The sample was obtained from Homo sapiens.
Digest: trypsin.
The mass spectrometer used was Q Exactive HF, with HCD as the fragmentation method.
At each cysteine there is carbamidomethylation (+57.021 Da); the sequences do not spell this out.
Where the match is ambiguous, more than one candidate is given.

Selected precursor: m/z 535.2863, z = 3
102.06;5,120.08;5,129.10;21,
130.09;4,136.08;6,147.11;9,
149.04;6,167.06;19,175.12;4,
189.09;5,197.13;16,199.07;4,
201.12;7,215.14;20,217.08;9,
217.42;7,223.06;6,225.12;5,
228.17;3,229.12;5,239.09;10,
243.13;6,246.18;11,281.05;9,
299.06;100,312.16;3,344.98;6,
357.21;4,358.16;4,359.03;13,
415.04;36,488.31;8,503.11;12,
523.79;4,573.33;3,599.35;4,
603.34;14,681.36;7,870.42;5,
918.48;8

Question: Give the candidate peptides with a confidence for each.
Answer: ELSEVKDSLDIEVK
Confidence: 0.99

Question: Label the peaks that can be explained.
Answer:
m/z 129.10: y1-H2O
m/z 215.14: a2
m/z 603.34: y5
m/z 246.18: y2
m/z 147.11: y1
m/z 488.31: y4
m/z 918.48: y8
m/z 681.36: y12(2+)
m/z 243.13: b2
m/z 225.12: b2-H2O
m/z 870.42: b8-H2O
m/z 102.06: a1
m/z 358.16: DIE internal
m/z 523.79: y9(2+)
m/z 357.21: y3-H2O
m/z 130.09: y1-NH3
m/z 573.33: y10(2+)
m/z 228.17: y2-H2O
m/z 312.16: b3-H2O

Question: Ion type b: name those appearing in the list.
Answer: b2.

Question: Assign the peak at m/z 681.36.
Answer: m/z: 681.36 | Ion: y12(2+) | Description: the last 12 residues (SEVKDSLDIEVK), charge 2+

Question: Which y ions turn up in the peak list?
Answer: y1, y2, y4, y5, y8, y9, y10 and y12.

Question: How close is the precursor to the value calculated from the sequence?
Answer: By calculation the m/z is 535.2857, which means an error of +1.1 ppm.